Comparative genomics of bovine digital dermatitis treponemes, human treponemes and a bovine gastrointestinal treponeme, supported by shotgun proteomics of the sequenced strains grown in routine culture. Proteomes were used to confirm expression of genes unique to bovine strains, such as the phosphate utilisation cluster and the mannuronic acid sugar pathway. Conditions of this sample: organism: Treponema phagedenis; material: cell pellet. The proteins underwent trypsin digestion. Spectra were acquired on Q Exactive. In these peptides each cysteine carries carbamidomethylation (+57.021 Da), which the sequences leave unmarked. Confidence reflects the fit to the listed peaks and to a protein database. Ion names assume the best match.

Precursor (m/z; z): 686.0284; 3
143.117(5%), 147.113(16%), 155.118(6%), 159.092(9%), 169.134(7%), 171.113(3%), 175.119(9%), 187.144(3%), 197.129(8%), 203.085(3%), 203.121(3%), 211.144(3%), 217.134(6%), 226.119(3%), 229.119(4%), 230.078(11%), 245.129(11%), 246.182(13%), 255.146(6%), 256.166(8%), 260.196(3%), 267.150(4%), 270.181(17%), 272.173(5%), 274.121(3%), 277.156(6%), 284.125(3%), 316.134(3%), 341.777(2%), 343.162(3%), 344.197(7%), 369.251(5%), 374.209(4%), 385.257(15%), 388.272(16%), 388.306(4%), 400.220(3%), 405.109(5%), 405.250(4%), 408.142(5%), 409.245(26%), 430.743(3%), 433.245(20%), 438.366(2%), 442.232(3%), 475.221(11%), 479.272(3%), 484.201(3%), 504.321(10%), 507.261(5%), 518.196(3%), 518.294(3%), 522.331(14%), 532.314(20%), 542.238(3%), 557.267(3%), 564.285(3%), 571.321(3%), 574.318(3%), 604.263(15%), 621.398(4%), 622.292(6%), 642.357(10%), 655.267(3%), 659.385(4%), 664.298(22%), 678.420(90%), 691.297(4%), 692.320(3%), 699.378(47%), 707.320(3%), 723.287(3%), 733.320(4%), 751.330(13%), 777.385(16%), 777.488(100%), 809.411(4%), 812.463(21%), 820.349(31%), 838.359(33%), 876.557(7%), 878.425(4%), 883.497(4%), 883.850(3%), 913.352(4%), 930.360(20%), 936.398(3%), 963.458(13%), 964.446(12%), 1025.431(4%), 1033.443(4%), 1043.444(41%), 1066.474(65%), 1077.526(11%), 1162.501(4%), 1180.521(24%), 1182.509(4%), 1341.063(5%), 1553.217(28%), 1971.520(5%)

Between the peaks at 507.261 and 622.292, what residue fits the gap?
That is a gap of 115.031, so it matches aspartate (D) (residue mass 115.027).

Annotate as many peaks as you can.
147.113 y1
246.182 y2
409.245 y3
522.331 y4
621.398 y5
678.420 y6
777.488 y7
876.557 y8
245.129 b2
344.197 b3
507.261 b4
622.292 b5
751.330 b6
838.359 b7
1066.474 b9
1180.521 b10
504.321 y4-H2O
733.320 b6-H2O
820.349 b7-H2O
1162.501 b10-H2O
217.134 a2
169.134 internal PV-CO
197.129 internal PV
229.119 internal ID
230.078 internal DN
256.166 internal VVG
270.181 internal GVL
277.156 internal LY
343.162 internal IDN
369.251 internal VGVL
408.142 internal YDE
433.245 internal GVLY
442.232 internal IDNV
475.221 internal PVYD
604.263 internal PVYDE
691.297 internal PVYDES

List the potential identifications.
FPVYDESIDNVVGVLYVK (confidence 99%)

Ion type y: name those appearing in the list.
y1, y2, y3, y4, y5, y6, y7 and y8.

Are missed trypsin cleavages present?
No missed sites.